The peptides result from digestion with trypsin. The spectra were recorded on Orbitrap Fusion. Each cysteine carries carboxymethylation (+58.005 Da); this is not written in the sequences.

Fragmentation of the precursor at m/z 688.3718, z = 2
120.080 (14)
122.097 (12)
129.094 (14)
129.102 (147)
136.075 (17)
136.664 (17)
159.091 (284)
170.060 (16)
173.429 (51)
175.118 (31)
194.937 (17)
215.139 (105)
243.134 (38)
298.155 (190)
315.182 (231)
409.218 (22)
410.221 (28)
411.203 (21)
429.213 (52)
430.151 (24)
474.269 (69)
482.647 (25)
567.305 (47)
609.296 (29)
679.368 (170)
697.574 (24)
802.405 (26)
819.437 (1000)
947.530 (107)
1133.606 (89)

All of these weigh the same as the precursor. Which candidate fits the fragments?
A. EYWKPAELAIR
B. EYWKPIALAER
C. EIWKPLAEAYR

Final answer: C, EIWKPLAEAYR. Tally of matched b and y ions: 1 for A, 2 for B and 11 for C.

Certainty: high, 99%
Peak annotations:
136.075  immonium Y
159.091  immonium W
175.118  y1
215.139  a2
243.134  b2
315.182  internal-WK
409.218  y3
410.221  y7++
411.203  b3-H2O
429.213  b3
474.269  y8++
567.305  y9++
609.296  y5
679.368  prec-H2O++
802.405  y7-NH3
819.437  y7
947.530  y8
1133.606  y9